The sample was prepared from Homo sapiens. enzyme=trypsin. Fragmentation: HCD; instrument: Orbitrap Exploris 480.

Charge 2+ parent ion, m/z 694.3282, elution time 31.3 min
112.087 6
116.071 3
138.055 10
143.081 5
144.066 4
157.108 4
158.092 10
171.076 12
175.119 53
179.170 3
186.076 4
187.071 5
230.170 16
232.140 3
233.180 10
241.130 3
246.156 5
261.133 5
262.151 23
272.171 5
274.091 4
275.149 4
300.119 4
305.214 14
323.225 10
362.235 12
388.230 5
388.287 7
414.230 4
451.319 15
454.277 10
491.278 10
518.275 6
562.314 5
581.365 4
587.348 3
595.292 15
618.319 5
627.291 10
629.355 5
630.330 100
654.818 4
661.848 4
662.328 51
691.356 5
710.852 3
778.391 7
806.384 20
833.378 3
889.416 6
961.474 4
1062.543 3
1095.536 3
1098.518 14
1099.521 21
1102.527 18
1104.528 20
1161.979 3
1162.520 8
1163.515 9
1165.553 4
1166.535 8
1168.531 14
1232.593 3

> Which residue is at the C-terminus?
Arginine (R).

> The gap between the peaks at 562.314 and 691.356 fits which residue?
A gap of 129.042 fits glutamate (E), residue mass 129.043.

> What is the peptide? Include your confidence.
{"[TMTpro]-GEAEDM[Oxidation]LM[Oxidation]R": "99%"}

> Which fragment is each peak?
y1 (175.119), b1 (362.235), b2 (491.278), b3 (562.314), b4 (691.356), b5 (806.384), y1-H2O (157.108), y1-NH3 (158.092), y4-CH4SO (518.275), y7-CH4SO (833.378), b6-CH4SO (889.416), a5 (778.391), precursor-CH4SO 2+ (662.328), immonium R-NH3 (112.087), cleaved tag (305.214)

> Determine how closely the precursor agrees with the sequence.
We calculate m/z 694.3295, so the error is -1.8 ppm.

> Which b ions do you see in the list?
b1, b2, b3, b4 and b5.